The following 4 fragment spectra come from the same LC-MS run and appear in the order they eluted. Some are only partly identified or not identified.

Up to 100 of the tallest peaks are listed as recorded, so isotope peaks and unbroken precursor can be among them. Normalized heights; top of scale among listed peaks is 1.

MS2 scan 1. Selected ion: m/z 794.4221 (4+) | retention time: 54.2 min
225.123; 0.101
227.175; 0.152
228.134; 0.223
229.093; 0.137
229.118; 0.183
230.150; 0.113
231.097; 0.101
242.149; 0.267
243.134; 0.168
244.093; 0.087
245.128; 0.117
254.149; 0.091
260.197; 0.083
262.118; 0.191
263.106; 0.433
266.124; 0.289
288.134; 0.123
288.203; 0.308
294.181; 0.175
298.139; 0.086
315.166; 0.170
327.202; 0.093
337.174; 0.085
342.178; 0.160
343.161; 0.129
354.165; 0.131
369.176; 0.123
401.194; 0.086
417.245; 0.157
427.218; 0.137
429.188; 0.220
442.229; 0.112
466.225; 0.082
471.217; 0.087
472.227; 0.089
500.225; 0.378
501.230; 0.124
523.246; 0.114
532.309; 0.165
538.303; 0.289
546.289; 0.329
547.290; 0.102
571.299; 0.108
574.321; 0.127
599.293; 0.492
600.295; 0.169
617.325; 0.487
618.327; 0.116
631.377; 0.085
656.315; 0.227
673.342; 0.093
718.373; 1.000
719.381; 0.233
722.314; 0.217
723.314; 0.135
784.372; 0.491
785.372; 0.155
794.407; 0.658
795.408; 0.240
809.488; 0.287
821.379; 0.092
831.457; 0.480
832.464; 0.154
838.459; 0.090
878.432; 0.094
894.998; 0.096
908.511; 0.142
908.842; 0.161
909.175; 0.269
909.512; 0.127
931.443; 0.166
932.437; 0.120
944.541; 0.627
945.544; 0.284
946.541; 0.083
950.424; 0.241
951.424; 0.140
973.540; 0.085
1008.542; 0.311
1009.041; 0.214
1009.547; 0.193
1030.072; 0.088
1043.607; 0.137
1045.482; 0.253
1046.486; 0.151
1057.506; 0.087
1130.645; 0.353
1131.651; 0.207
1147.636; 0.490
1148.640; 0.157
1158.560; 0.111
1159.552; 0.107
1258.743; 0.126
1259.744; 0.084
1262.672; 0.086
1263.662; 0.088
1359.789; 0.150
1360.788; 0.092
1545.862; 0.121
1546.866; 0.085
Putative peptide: AGHYAVGQFNINNLEWTKSVLLTAEELR as its M+1 isotope [0.99]
Mods: none | Molecular formula: C143H221N39O43 | Order taken from the database: A1-H3, N12-E15, L27-R28
Peak identities:
y2 288.20
y3 417.25
y4 546.29
y5 617.33
y6 718.37
y7 831.46
y8 944.54
y9 1043.61
y10 1130.65
y11 1258.74
y12 1359.79
y13 1545.86
y17++ 1008.54
b3 266.12
b4 429.19
b5 500.23
b6 599.29
b7 656.32
b8 784.37
b9 931.44
b9++ 466.23
b10 1045.48
b10++ 523.25
b11 1158.56
b19-NH3++ 1057.51
a4 401.19
a5 472.23
a6 571.30
int(LE-H2O) 225.12
int(LL) 227.18
int(NI) 228.13
int(NN) 229.09
int(TK) 230.15
int(LE) 243.13
int(FN) 262.12
int(WT) 288.13
int(NIN) 342.18
int(NNLE) 471.22
b5 isotope 501.23
y4 isotope 547.29
b6 isotope 600.30
y5 isotope 618.33
y6 isotope 719.38
b8 isotope 785.37
y7 isotope 832.46
y8 isotope 945.54
y8 2nd isotope 946.54
y17++ isotope 1009.04
y17++ 2nd isotope 1009.55
b10 isotope 1046.49
y10 isotope 1131.65
y11 isotope 1259.74
y12 isotope 1360.79
y13 isotope 1546.87

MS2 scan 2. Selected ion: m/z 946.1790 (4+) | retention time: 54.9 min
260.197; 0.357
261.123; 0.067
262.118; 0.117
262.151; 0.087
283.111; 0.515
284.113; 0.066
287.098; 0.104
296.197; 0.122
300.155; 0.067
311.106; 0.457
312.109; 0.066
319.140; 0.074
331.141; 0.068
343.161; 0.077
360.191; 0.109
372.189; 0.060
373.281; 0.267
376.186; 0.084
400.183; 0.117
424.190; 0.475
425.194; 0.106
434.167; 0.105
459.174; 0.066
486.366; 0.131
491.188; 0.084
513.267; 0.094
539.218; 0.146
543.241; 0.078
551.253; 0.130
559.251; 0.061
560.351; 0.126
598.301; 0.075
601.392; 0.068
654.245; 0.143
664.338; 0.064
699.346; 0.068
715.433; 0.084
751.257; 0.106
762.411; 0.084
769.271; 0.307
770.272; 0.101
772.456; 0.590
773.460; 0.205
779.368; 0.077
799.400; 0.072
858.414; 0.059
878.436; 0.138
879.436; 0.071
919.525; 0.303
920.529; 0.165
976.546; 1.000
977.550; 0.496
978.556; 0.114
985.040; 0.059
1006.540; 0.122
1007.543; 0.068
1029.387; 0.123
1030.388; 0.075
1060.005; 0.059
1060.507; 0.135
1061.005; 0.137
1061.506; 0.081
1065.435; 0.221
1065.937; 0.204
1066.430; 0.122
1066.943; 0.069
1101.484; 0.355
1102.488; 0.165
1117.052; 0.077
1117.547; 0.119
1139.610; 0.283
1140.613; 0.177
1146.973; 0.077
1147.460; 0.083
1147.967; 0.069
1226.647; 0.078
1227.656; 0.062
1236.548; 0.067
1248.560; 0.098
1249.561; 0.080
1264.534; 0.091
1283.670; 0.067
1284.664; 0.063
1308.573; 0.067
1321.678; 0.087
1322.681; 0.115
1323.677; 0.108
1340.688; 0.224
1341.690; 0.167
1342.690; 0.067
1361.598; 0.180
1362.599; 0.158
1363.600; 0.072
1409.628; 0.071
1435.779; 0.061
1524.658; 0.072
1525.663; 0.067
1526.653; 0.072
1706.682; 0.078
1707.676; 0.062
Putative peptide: M[Oxidation]YLDDDPYPSIHYTGTEDYFGGSYGFGNDIIIK as its M+2 isotope [0.99]
Mods: oxidation on M1 | Molecular formula: C173H239N37O57S | Order taken from the database: M1-Y2, P7-Y8, P9-D18, I32-K33
Peak identities:
y2 260.20
y3 373.28
y4 486.37
y5 601.39
y6 715.43
y7 772.46
y8 919.53
y9 976.55
y10 1139.61
y11 1226.65
y12 1283.67
y13 1340.69
b2 311.11
b3 424.19
b4 539.22
b5 654.25
b6 769.27
b8 1029.39
b18++ 1065.44
b19++ 1146.97
y13-H2O 1322.68
b3-CH4SO 360.19
b6-H2O 751.26
a2 283.11
int(PY) 261.12
int(FGG) 262.12
int(GND) 287.10
int(FGN) 319.14
int(NDI) 343.16
int(GNDI) 400.18
int(FGND) 434.17
int(LDDD) 459.17
int(PSIHY) 598.30
int(PSIHYT) 699.35
a2 isotope 284.11
b2 isotope 312.11
b3 isotope 425.19
b6 isotope 770.27
y7 isotope 773.46
y8 isotope 920.53
y9 isotope 977.55
y9 2nd isotope 978.56
b8 isotope 1030.39
b18++ isotope 1065.94
b18++ 2nd isotope 1066.43
y10 isotope 1140.61
y11 isotope 1227.66
y12 isotope 1284.66
y13-H2O isotope 1323.68
y13 isotope 1341.69
y13 2nd isotope 1342.69

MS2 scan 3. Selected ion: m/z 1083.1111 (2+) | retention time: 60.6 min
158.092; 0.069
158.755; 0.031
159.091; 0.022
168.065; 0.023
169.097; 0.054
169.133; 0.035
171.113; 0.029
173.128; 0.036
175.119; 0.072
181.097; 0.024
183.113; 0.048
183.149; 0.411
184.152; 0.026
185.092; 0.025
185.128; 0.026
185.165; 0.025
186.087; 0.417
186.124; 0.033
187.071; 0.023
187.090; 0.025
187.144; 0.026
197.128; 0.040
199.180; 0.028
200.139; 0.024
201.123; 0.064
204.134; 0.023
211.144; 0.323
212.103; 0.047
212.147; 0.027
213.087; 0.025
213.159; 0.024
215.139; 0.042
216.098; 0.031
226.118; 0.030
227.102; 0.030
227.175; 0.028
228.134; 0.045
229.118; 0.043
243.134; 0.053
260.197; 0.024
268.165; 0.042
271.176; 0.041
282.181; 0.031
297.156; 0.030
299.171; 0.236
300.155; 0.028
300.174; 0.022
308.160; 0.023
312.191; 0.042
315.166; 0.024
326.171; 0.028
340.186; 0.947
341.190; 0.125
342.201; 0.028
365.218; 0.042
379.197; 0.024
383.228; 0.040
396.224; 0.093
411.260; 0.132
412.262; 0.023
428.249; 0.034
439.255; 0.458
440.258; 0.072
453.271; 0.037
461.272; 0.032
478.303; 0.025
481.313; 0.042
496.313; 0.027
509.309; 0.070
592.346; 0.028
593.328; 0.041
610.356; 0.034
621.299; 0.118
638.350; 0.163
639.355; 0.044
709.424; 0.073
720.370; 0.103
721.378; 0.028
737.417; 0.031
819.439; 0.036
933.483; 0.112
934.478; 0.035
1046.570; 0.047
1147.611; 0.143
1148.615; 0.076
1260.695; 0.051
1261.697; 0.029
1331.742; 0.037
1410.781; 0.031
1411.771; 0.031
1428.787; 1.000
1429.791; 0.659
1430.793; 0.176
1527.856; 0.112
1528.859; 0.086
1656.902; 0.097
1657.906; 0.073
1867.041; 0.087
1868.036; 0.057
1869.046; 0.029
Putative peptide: [Carbamidomethyl]-AGLPIEVPAITINVVC[Carbamidomethyl]GSGLK [0.75]
Peak identities:
y2 260.20
y5 461.27
y6 621.30
y7 720.37
y8 819.44
y9 933.48
y10 1046.57
y11 1147.61
y12 1260.70
y13 1331.74
y14 1428.79
y15 1527.86
y16 1656.90
y18 1867.04
b2 186.09
b3 299.17
b4 396.22
b5 509.31
b6 638.35
b7 737.42
y14-H2O 1410.78
a2 158.09
a3 271.18
a5 481.31
a6 610.36
a7 709.42
int(PA) 169.10
int(VP-CO) 169.13
int(GL) 171.11
int(LP-CO) 183.15
int(AI) 185.13
int(IT-CO) 187.14
int(VP) 197.13
int(IN-CO) 200.14
int(EV-CO) 201.12
int(LP) 211.14
int(IT) 215.14
int(IN) 228.13
int(EV) 229.12
int(IE) 243.13
int(GLP) 268.17
int(PAI) 282.18
int(EVP-H2O) 308.16
int(GSGL) 315.17
int(EVP) 326.17
int(PIE) 340.19
int(IEV) 342.20
int(PAIT) 383.23
int(TINV) 428.25
int(PIEV) 439.26
int(LPIE) 453.27
int(PAITI) 496.31
int(LP-CO) isotope 184.15
b2 isotope 187.09
int(LP) isotope 212.15
b3 isotope 300.17
int(PIE) isotope 341.19
int(PIEV) isotope 440.26
b6 isotope 639.36
y7 isotope 721.38
y9 isotope 934.48
y11 isotope 1148.62
y12 isotope 1261.70
y14 isotope 1429.79
y14 2nd isotope 1430.79
y15 isotope 1528.86
y16 isotope 1657.91
y18 isotope 1868.04
y18 2nd isotope 1869.05

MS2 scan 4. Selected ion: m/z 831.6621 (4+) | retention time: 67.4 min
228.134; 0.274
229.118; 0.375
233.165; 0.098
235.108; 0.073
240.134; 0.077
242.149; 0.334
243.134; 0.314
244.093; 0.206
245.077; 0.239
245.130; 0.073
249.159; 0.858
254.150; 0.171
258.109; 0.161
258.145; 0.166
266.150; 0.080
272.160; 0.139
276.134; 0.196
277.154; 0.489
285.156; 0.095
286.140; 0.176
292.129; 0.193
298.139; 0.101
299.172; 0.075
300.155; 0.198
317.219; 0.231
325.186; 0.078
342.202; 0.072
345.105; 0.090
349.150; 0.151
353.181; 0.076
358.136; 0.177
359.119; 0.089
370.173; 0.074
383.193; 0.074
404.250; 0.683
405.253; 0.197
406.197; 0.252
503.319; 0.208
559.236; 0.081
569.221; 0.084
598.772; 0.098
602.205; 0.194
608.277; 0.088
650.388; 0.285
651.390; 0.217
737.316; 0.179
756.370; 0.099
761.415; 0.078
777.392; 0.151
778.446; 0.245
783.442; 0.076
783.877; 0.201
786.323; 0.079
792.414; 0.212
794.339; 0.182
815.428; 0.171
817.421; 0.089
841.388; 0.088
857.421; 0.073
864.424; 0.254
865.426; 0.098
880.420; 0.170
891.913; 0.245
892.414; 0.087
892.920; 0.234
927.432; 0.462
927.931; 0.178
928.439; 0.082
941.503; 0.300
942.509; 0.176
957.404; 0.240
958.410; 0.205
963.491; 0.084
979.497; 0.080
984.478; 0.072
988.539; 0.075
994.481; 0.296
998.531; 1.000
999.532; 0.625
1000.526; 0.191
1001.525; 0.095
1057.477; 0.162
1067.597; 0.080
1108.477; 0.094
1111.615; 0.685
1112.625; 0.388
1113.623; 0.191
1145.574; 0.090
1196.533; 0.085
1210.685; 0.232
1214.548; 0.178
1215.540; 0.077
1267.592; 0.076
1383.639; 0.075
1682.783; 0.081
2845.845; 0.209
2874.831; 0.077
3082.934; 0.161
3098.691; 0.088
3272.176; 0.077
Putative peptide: YLEMAEGYVTGIALDENNEVIGYQFVSLGK as its M+1 isotope [0.40] or YLEMAEGYVTGIALDEN[Deamidated]NEVIGYQFVSLGK [0.35] or YLEMAEGYVTGIALDENN[Deamidated]EVIGYQFVSLGK [0.20]
Peak identities (first sequence):
y3 317.22
y4 404.25
y5 503.32
y6 650.39
y7 778.45
y8 941.50
y9 998.53
y10 1111.62
y11 1210.69
b2 277.15
b3 406.20
b5 608.28
b6 737.32
b7 794.34
b8 957.40
b11 1214.55
y7-NH3 761.42
b11-H2O 1196.53
a2 249.16
int(VTG-H2O) 240.13
int(GIA) 242.15
int(TGI-H2O) 254.15
int(AEG) 258.11
int(VTG) 258.15
int(TGI) 272.16
int(ALD) 300.16
int(EVI) 342.20
int(GYQ) 349.15
int(ENN) 358.14
int(DEN) 359.12
y4 isotope 405.25
y6 isotope 651.39
y8 isotope 942.51
b8 isotope 958.41
y9 isotope 999.53
y10 isotope 1112.63
y10 2nd isotope 1113.62

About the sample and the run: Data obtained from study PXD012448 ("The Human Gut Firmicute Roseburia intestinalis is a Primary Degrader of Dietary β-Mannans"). Origin (species): Roseburia intestinalis L1-82. Recorded for this sample: strain: L1-82; genome: PRJNA30005; medium: YCFA with 0.5% glucose; time: mid-exponential phase. Enzymatic digestion was performed using trypsin. Spectra from Q Exactive, fragmentation method HCD.